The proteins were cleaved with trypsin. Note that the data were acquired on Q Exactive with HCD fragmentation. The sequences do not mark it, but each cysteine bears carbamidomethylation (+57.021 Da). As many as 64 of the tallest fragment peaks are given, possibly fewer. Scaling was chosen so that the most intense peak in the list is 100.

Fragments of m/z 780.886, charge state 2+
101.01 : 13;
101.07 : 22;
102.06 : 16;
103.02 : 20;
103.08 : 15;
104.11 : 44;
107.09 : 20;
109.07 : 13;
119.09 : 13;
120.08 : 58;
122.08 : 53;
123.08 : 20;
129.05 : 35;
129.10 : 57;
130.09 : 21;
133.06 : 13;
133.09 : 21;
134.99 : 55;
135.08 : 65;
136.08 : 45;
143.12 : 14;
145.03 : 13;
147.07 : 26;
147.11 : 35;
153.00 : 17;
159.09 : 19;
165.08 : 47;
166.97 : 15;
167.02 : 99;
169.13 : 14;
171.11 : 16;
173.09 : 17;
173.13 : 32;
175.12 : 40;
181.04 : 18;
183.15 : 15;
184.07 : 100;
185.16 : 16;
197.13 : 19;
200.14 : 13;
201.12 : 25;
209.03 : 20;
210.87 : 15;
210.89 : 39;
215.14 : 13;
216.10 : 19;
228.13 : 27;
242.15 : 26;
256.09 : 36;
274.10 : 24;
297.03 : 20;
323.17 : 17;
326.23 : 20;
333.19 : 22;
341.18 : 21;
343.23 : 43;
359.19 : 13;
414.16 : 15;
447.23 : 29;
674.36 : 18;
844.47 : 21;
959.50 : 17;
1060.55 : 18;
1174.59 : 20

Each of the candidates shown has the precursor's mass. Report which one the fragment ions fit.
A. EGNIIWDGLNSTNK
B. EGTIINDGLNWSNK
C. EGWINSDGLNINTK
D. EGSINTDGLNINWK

D
Counting the matched b and y ions gives 1 for A, 1 for B, 1 for C and 9 for D.

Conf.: secure, 99%
Annotation:
m/z 147.11: y1
m/z 333.19: y2
m/z 447.23: y3
m/z 674.36: y5
m/z 844.47: y7
m/z 959.50: y8
m/z 1060.55: y9
m/z 1174.59: y10
m/z 274.10: b3
m/z 129.10: y1-H2O
m/z 130.09: y1-NH3
m/z 256.09: b3-H2O
m/z 102.06: a1
m/z 159.09: imm(W)